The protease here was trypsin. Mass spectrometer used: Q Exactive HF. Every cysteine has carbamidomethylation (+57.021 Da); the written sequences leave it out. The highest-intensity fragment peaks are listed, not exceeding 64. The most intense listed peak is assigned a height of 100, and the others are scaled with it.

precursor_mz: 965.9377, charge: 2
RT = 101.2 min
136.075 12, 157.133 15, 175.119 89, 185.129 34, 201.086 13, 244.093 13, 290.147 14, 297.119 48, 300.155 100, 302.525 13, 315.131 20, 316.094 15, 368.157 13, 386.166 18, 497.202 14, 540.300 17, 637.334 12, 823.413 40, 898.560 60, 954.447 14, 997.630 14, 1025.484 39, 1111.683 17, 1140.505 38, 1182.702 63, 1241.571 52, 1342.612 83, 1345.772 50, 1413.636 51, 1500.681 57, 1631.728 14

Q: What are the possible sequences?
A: LADMSATTDAMWAYIDR (confidence 0.99)

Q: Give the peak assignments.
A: y1+ = 175.119; y2+ = 290.147; y5+ = 637.334; y6+ = 823.413; y7+ = 954.447; y8+ = 1025.484; y9+ = 1140.505; y10+ = 1241.571; y11+ = 1342.612; y12+ = 1413.636; y13+ = 1500.681; y14+ = 1631.728; b2+ = 185.129; b3+ = 300.155; a2+ = 157.133; imm Y = 136.075
Probable second peptide in the scan: ENAAEAYANVPSLLEIVK [z=2] - b2+ = 244.093; b3+ = 315.131; b4+ = 386.166; y8+ = 898.560; y9+ = 997.630; y12+ = 1345.772